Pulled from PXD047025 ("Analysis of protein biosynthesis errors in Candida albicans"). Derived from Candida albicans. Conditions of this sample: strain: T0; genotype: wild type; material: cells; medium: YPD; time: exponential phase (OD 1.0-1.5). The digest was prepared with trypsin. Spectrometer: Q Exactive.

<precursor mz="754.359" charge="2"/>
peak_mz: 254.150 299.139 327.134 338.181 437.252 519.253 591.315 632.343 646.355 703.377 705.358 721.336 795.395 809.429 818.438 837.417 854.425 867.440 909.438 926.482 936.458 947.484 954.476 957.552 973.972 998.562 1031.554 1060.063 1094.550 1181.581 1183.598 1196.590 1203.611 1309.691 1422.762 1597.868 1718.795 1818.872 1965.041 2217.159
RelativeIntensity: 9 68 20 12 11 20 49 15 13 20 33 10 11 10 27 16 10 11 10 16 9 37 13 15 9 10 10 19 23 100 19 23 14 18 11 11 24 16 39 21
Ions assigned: 1181.581 is y10, 299.139 is a2, 591.315 is y5, 947.484 is y8, 705.358 is y6, 818.438 is y7, 1094.550 is y9, 327.134 is b2
First choice: YYSFELNPEFAK
Match probability: 0.99
Competing matches: none
Molecular formula: C73H98N14O21; Monoisotopic mass: 1506.7031 Da; Share of listed intensity explained: 43%; Protein match: catechol O-methyltransferase (CAALFM_C704280CA, A0A1D8PRK7); Observed mass: 1506.703 Da; Order not fixed by the main ion series: P8-K12